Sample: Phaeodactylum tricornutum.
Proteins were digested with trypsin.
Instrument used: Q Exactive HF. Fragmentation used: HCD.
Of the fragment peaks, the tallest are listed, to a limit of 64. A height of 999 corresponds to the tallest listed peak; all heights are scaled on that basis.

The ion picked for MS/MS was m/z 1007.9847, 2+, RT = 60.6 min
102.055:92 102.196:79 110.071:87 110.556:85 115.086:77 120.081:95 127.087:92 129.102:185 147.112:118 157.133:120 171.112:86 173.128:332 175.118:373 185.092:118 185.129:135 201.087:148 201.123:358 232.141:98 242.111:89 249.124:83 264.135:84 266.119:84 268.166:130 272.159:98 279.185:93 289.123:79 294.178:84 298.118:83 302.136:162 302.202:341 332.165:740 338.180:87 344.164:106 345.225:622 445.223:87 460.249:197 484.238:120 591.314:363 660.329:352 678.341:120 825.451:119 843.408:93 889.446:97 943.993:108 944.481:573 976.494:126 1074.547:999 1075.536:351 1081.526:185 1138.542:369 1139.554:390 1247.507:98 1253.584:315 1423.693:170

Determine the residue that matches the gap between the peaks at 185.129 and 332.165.
Taking the difference yields 147.036, in agreement with methionine (M) with oxidation, residue mass 147.035.

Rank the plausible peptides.
AIM(+15.99)LM(+15.99)GLDGHANVAEDIGR
Confidence in the match: confident

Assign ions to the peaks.
b3 (332.165), y3 (345.225), y9 (944.481), y11+i (1139.554), y1 (175.118), y11 (1138.542), y6 (660.329), y12 (1253.584), y4 (460.249), y10 (1081.526), y14 (1423.693), b2 (185.129), b3-CH4SO (268.166), a2 (157.133), y2 (232.141), imm E (102.055), imm H (110.071)

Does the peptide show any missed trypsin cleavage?
There are none.

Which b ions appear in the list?
b2 and b3.

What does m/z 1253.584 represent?
Ion: y12. m/z: 1253.584. Corresponds to the last 12 residues (DGHANVAEDIGR), charge 1+.